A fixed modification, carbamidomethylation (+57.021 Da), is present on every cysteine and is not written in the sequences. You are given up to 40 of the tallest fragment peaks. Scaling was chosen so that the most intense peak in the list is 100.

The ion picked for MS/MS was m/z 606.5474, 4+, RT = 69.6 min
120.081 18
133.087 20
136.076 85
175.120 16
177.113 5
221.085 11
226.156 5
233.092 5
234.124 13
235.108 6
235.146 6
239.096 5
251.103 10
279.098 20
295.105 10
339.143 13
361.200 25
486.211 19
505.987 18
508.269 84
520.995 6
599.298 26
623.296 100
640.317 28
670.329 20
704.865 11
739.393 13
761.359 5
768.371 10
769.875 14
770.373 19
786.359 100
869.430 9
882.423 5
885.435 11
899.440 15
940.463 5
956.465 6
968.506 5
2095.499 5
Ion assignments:
- 175.12: y1
- 361.20: y2
- 508.27: y3
- 623.30: y4
- 786.36: y5
- 885.44: y6
- 339.14: b3
- 486.21: b4
- 599.30: b5
- 670.33: b6
- 899.44: b8
- 956.47: b9
- 769.88: b14 2+
- 761.36: b14-NH3 2+
- 226.16: PK internal
- 251.10: YD-CO internal
- 279.10: YD internal
- 120.08: immonium F
- 136.08: immonium Y
- 770.37: b14 2+ isotope
First choice: SNHFIATQGPKPEMVYDFWR
Probability: 99%
Formula: C112H159N29O30S
Monoisotopic mass: 2422.1528 Da
Error: +3.2 ppm
Intensity explained: 75%
Bonds covered: 12 of 19
Neutral mass: 2422.160 Da
Order not fixed by the main ion series: S1-H3, T7-Q8, P10-M14

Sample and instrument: The sample derives from Homo sapiens. The protein sample was treated with trypsin for digestion. Fragmentation by HCD.